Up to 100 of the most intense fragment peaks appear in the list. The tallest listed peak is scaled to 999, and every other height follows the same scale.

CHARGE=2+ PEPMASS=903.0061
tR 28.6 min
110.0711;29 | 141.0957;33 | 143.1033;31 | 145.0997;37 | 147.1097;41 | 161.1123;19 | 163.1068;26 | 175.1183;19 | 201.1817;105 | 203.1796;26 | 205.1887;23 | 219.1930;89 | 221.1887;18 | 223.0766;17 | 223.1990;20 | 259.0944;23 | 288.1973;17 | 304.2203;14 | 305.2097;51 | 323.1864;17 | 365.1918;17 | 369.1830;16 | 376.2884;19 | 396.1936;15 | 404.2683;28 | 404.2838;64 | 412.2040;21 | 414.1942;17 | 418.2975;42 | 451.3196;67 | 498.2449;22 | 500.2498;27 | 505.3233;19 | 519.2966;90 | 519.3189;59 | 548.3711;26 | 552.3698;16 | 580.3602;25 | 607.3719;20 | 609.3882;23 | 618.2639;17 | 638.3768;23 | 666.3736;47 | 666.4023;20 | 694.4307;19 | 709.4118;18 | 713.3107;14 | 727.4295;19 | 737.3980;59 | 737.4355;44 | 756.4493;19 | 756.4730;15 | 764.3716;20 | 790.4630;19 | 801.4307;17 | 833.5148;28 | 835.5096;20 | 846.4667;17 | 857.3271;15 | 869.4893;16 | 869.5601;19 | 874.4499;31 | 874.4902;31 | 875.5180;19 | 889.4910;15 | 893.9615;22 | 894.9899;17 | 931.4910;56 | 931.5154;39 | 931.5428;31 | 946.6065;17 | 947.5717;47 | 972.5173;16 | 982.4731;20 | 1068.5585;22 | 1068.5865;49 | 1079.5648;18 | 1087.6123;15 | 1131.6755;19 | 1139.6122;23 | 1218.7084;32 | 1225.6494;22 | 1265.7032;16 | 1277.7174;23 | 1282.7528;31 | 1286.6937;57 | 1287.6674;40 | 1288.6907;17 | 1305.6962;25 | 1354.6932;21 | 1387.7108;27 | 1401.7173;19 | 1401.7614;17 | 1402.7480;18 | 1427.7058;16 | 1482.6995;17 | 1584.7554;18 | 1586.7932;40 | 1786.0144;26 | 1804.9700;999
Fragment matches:
ion	m/z
y(1)	451.3196
y(2)	580.3602
y(3)	727.4295
y(4)	874.4902
y(5)	931.5154
y(6)	1068.5865
y(7)	1139.6122
y(8)	1286.6937
y(9)	1401.7173
b(1)	404.2838
b(3)	666.3736
b(6)	931.4910
b(8)	1225.6494
b(9)	1354.6932
y(3)-H2O	709.4118
a(1)	376.2884
a(3)	638.3768
imm. H	110.0711
Matches:
- (+304.21)-VDFAHGFFEK(+304.21) | very strong
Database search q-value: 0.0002
Measured neutral mass: 1803.998 Da

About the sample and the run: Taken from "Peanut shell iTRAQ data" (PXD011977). Sample: Arachis hypogaea. Enzyme: trypsin. Spectrometer: TripleTOF 5600.